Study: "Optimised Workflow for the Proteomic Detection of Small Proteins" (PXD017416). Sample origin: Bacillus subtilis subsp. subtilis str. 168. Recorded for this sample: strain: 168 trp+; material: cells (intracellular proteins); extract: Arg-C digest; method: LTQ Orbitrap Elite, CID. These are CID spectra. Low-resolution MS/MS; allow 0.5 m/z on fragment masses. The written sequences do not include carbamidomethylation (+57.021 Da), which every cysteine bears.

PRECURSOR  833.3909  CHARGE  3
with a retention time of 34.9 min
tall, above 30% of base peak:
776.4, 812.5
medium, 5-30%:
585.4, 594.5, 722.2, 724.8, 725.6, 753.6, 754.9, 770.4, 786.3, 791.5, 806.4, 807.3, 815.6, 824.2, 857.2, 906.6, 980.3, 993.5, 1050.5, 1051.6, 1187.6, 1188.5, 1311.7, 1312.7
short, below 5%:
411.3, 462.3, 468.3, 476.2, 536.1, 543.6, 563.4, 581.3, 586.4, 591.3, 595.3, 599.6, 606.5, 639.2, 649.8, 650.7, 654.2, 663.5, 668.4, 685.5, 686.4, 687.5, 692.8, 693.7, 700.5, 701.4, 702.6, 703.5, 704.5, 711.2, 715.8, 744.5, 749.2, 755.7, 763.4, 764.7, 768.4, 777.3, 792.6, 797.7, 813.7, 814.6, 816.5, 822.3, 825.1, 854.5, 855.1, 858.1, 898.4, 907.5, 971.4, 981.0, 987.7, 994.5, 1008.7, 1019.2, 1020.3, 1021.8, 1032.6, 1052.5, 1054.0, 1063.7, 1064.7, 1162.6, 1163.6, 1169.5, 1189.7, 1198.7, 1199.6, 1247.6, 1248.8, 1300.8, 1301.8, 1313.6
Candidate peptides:
#1 GDYGM[Oxidation]FVGKNIIHGSDSLESAER (near certain)
Modifications: oxidation on M5
Formula: C106H164N30O38S
Calculated monoisotopic mass: 2497.1544 Da
Error: -1.4 ppm
Explained intensity: 40%
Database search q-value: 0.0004
Protein: Nucleoside diphosphate kinase (ndk, P31103)
Protein positions: 104-126
Neutral mass: 2497.151 Da
Labelled peaks: 462.3: y4 | 591.3: y5 | 594.5: y11(2+) | 776.4: y21(3+) | 786.3: b7 | 791.5: y7 | 792.6: y7 M+1 | 854.5: b16(2+) | 857.2: y16(2+) | 906.6: y17(2+) | 971.4: b9 | 980.3: y18(2+) | 993.5: y9 | 994.5: y9 M+1 | 1050.5: y10 | 1051.6: y10 M+1 | 1187.6: y11 | 1188.5: y11 M+1 | 1198.7: b11 | 1199.6: b11 M+1 | 1311.7: b12 | 1312.7: b12 M+1